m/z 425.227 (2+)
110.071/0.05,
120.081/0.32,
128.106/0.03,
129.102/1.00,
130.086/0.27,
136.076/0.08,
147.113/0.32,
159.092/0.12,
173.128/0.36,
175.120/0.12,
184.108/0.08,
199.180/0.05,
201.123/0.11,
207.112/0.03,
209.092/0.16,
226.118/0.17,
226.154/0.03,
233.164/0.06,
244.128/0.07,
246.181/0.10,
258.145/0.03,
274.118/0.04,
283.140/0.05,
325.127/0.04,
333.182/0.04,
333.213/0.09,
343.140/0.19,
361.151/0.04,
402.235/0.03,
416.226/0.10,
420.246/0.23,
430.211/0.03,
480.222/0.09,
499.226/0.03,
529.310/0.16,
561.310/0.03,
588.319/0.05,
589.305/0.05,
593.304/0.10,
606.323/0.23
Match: DKWSSVK
How sure: 99%
Other possibilities: none in contention
Elemental formula: C38H60N10O12
Theoretical neutral mass: 848.4392 Da
Matched intensity: 59%
Cleavages seen: 5 of 6
Peak assignments: 147.113: y1, 246.181: y2, 333.213: y3, 420.246: y4, 606.323: y5, 244.128: b2, 430.211: b3, 129.102: y1-H2O, 130.086: y1-NH3, 402.235: y4-H2O, 588.319: y5-H2O, 226.118: b2-H2O, 499.226: b4-H2O, 416.226: precursor-H2O^2+, 343.140: int. WSS-H2O, 361.151: int. WSS, 159.092: immonium W

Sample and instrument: Experimental condition: run type: standard. Fragmentation by HCD. These are synthetic peptides, not a digest.